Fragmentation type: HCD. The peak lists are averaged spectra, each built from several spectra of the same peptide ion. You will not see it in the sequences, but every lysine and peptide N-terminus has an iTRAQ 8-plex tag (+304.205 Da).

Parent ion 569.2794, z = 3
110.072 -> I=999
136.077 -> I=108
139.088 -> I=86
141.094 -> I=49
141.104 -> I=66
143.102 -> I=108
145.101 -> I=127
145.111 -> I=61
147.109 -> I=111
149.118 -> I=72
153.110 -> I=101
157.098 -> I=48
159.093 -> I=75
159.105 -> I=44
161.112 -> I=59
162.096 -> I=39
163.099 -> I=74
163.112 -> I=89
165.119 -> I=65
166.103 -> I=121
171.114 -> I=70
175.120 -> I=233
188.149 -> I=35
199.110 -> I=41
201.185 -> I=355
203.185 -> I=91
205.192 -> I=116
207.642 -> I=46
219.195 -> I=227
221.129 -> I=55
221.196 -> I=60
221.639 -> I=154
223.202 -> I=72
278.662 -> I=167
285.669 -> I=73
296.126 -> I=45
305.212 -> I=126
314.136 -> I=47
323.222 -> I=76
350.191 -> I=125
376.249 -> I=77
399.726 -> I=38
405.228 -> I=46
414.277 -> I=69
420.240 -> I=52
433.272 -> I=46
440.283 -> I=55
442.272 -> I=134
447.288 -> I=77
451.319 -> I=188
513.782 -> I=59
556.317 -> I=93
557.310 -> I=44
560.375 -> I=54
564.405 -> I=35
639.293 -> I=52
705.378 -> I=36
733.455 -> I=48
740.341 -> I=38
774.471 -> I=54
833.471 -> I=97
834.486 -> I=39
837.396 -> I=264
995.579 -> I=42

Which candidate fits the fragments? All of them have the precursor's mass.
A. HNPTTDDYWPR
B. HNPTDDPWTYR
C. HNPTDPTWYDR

HNPTDPTWYDR, option C. Matches among the b and y ions: 5 for A, 6 for B and 8 for C.

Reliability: 99%
Matched peaks: 110.072 is imm. H, 136.077 is imm. Y, 159.093 is imm. W, 175.120 is y1, 221.639 is b1^2+, 278.662 is b2^2+, 296.126 is PTD-H2O internal, 305.212 is cleaved tag, 314.136 is PTD internal, 414.277 is a1, 442.272 is b1, 556.317 is b2, 639.293 is y4, 740.341 is y5, 837.396 is y6